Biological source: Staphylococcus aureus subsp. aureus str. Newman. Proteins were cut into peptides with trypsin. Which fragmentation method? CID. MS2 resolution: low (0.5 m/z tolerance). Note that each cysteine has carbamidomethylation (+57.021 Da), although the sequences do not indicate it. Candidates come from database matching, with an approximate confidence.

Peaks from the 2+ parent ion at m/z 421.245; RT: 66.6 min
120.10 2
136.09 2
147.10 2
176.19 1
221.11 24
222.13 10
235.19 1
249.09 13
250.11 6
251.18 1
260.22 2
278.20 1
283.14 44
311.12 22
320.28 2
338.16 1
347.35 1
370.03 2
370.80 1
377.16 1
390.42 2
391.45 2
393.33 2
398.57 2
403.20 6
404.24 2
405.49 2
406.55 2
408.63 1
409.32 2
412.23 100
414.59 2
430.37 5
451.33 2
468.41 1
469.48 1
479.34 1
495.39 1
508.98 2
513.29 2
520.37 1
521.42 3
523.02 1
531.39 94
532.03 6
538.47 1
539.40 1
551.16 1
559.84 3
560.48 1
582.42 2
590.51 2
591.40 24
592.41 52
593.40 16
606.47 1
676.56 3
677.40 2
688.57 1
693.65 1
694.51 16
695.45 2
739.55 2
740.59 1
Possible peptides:
#1 FYTGILK - confident, 99%
Molecular formula: C42H64N8O10; Bond coverage: 4 of 6; Protein match: 5'-methylthioadenosine/S-adenosylhomocysteine nucleosidase (mtnN, A6QHE1); Position in protein: 32-38; Organism: Staphylococcus aureus; Residues whose order the peaks leave open: G4-I5, L6-K7
Peak assignments: 136.09 [imm. Y]; 260.22 [y2+]; 283.14 [a2+]; 311.12 [b2+]; 430.37 [y4+]; 513.29 [y5-H2O+]; 531.39 [y5+]; 676.56 [y6-H2O+]; 694.51 [y6+]